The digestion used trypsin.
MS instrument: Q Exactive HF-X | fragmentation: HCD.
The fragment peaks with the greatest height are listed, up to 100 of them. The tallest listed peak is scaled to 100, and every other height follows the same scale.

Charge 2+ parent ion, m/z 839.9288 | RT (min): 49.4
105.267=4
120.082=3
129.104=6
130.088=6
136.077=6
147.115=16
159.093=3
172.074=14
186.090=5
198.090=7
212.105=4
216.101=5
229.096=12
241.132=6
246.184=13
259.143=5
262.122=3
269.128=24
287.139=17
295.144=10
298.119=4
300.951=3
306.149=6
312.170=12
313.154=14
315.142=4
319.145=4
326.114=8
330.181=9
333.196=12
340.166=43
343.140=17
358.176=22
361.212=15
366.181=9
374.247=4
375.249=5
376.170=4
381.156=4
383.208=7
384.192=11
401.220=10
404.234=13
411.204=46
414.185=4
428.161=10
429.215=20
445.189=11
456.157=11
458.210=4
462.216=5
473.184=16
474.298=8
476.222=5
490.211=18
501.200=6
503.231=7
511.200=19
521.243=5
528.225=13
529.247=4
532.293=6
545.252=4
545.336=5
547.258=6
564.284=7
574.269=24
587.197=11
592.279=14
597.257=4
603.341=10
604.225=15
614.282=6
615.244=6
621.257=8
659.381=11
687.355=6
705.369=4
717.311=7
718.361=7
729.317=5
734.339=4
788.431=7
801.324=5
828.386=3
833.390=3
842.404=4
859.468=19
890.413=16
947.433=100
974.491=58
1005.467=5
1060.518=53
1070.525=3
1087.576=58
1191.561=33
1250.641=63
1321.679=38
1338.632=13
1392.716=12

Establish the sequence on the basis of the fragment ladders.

The uncharged mass of the precursor at m/z 839.9288 (2+) is 1677.843 Da.

Beginning at water plus a proton (19.018), read the y ions from the C-terminus:
y1 147.115: +128.097 = K
y2 246.184: +99.069 = V
y3 361.212: +115.028 = D
y4 474.298: +113.086 = L/I
y5 545.336: +71.038 = A
y6 659.381: +114.045 = N
y7 788.431: +129.050 = E
y8 859.468: +71.037 = A
y9 974.491: +115.023 = D
y10 1087.576: +113.085 = L/I
y11 1250.641: +163.065 = Y
y12 1321.679: +71.038 = A
y13 1392.716: +71.037 = A
How far from the last y ion to MH+? 286.13 = a gap of unknown composition

b series | from N-terminus | start H+ (1.007):
b ion 186.090: +185.083 = a gap (could be A + N, or G + Q, in either order)
b ion 287.139: +101.049 = T
b ion 358.176: +71.037 = A
b ion 429.215: +71.039 = A
b ion 592.279: +163.064 = Y
b ion 705.369: +113.090 = L/I

Sequence with mass gaps: [185.083]TAAYLDAENALDVK. I and L are not distinguished.

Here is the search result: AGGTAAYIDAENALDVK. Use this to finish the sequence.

185.083: AGG, 185.080 by calculation
Peptide mass: 1677.821 Da (calculated).

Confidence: 99%
Interpreted peaks: y1 = 147.115, y2 = 246.184, y3 = 361.212, y4 = 474.298, y5 = 545.336, y6 = 659.381, y7 = 788.431, y8 = 859.468, y9 = 974.491, y10 = 1087.576, y11 = 1250.641, y12 = 1321.679, y13 = 1392.716, b3 = 186.090, b4 = 287.139, b5 = 358.176, b6 = 429.215, b7 = 592.279, b8 = 705.369, y1-H2O = 129.104, y1-NH3 = 130.088, b4-H2O = 269.128, b5-H2O = 340.166, b6-H2O = 411.204, b7-H2O = 574.269, b8-H2O = 687.355, a4 = 259.143, a5 = 330.181, a6 = 401.220, a7 = 564.284, internal GGT-H2O = 198.090, internal GGT = 216.101, internal AAY = 306.149, immonium Y = 136.077
Looks chimeric with: NGGNFMIGGDDAQAWK, 2+, precursor 840.88. Ions: b2 = 172.074, b3 = 229.096, y2 = 333.196, b4 = 343.140, y3 = 404.234, b5 = 490.211, y4 = 532.293, b6 = 621.257, y6 = 718.361, b7 = 734.339, y7 = 833.390, y8 = 890.413, y9 = 947.433, y10 = 1060.518, y11 = 1191.561, y12 = 1338.632